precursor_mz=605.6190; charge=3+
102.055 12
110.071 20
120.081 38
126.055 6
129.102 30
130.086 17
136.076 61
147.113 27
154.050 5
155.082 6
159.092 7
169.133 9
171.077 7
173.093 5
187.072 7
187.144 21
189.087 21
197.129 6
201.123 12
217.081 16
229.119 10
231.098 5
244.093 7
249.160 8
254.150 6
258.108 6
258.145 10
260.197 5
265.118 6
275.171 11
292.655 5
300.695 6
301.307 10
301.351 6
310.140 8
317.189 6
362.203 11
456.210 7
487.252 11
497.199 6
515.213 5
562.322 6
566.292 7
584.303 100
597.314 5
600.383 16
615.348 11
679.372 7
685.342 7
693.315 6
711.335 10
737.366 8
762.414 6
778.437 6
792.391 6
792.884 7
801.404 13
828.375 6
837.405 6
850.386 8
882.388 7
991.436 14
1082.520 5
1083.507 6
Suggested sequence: EAAGEGPVLYEDPPDQK 99%
Modified residues: none | Molecular formula: C79H119N19O30 | Calculated monoisotopic mass: 1813.8370 Da | Error: -1.0 ppm | Matched intensity: 52% | Protein: DNA repair nuclease/redox regulator APEX1 (Apex1, P28352) | Protein positions: 35-51 | Precursor neutral mass: 1813.835 Da | Residues the ladder does not order: E1-G6, P7-V8, E11-D12, P14-D15
Annotated peaks: a1+ = 102.055 | y1-H2O+ = 129.102 | y1-NH3+ = 130.086 | imm. Y = 136.076 | y1+ = 147.113 | int(GP) = 155.082 | int(PV-CO) = 169.133 | a2+ = 173.093 | int(GE) = 187.072 | int(PV) = 197.129 | int(DQ) = 244.093 | int(GPV) = 254.150 | int(AGE) = 258.108 | y2-NH3+ = 258.145 | y2+ = 275.171 | y5++ = 292.655 | int(DPP) = 310.140 | y4+ = 487.252 | b6-H2O+ = 497.199 | b6+ = 515.213 | y5-H2O+ = 566.292 | y5+ = 584.303 | b8-H2O+ = 693.315 | b8+ = 711.335 | y7+ = 828.375 | y8+ = 991.436

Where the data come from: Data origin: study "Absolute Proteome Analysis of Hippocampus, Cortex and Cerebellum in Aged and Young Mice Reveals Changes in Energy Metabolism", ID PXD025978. Species of origin: Mus musculus. Experimental condition: strain: C57BL/10J; extract: SDS lysate, MED FASP LysC and trypsin digest. Digestion of the proteins employed trypsin. Acquisition details: instrument Q Exactive HF, fragmentation HCD.